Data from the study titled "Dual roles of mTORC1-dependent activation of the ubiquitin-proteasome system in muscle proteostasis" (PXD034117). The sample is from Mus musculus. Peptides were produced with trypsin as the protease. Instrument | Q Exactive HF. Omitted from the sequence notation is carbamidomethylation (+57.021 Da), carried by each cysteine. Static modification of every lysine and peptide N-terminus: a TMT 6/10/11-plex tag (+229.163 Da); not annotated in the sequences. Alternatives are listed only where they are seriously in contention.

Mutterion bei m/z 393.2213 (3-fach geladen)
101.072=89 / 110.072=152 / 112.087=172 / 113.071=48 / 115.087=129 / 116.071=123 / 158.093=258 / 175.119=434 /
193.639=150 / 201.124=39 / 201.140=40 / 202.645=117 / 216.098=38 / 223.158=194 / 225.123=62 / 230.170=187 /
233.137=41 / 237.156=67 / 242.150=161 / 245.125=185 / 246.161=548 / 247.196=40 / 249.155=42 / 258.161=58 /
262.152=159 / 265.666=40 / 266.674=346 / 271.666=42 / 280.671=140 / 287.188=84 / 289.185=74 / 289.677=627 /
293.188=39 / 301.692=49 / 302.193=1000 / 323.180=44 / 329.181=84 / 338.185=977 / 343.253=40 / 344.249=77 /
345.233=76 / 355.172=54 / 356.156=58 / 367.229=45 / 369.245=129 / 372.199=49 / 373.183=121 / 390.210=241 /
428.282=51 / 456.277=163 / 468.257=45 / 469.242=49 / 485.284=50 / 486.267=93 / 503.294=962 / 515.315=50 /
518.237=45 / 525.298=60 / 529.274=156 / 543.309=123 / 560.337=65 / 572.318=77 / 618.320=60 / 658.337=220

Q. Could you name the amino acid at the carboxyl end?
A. Arginine (R).

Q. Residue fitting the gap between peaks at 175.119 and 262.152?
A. Observed 87.033, residue mass 87.032, matched to serine (S).

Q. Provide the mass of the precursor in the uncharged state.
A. The value is 1176.642 Da, the product of (m/z − 1.00728) and 3.

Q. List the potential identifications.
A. {"RSSN(+0.98)LQSR": "99%"}

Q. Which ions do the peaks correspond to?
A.
| m/z | ion |
|---|---|
| 101.072 | imm(Q) |
| 112.087 | imm(R-17) |
| 158.093 | y1-17 |
| 175.119 | y1 |
| 193.639 | b1(2+) |
| 216.098 | internal-QS |
| 230.170 | cleaved tag |
| 237.156 | b2(2+) |
| 242.150 | internal-LQ |
| 245.125 | y2-17 |
| 262.152 | y2 |
| 271.666 | b3-18(2+) |
| 280.671 | b3(2+) |
| 329.181 | b4-18(2+) |
| 338.185 | b4(2+) |
| 372.199 | y3-18 |
| 373.183 | y3-17 |
| 390.210 | y3 |
| 456.277 | b2-17 |
| 485.284 | y4-18 |
| 486.267 | y4-17 |
| 503.294 | y4 |
| 543.309 | b3-17 |
| 560.337 | b3 |
| 618.320 | y5 |
| 658.337 | b4-17 |

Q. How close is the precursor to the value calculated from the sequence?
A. The expected m/z is 393.2211, making the error +0.6 ppm.